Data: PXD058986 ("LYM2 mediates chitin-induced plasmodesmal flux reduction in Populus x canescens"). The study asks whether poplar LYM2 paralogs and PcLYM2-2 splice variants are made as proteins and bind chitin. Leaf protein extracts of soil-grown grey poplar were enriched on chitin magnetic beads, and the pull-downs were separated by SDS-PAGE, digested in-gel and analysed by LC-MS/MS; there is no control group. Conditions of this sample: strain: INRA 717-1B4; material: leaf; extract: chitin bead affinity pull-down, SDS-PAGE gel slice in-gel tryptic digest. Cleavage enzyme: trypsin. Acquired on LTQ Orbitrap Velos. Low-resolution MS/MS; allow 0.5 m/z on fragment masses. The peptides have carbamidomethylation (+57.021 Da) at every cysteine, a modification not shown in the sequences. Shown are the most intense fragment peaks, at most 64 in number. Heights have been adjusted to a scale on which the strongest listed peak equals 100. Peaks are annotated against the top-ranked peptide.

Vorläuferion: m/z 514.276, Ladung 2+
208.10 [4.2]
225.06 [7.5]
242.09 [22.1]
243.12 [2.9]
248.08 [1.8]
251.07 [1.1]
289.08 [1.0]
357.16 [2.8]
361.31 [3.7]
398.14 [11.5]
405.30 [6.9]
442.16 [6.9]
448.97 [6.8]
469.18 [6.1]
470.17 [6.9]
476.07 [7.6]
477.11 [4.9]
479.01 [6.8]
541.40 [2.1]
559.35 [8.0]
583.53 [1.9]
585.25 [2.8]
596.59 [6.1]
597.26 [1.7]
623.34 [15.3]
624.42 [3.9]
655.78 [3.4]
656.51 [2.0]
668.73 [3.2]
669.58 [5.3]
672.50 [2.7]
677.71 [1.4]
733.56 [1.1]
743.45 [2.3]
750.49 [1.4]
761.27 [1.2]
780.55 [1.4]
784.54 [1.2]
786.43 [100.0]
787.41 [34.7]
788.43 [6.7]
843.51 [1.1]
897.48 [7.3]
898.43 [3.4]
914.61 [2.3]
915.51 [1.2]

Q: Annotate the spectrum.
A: 361.31 is y3 +ITK, 623.34 is y5 +FD, 786.43 is y6 +Y, 914.61 is y7 +Q, 242.09 is b2 +LQ, 405.30 is b3 +Y, 897.48 is y7-NH3, 225.06 is b2-NH3, 624.42 is y5+i, 787.41 is y6+i, 898.43 is y7-NH3+i, 915.51 is y7+i

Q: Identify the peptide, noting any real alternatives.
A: LQYFDITK (almost certain, 99%)

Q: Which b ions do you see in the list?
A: b2 and b3.

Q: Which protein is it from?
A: Phospholipase D (D5086_0000290230, A0A4U5MXX0), residues 145 to 152.

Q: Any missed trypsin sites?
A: None present.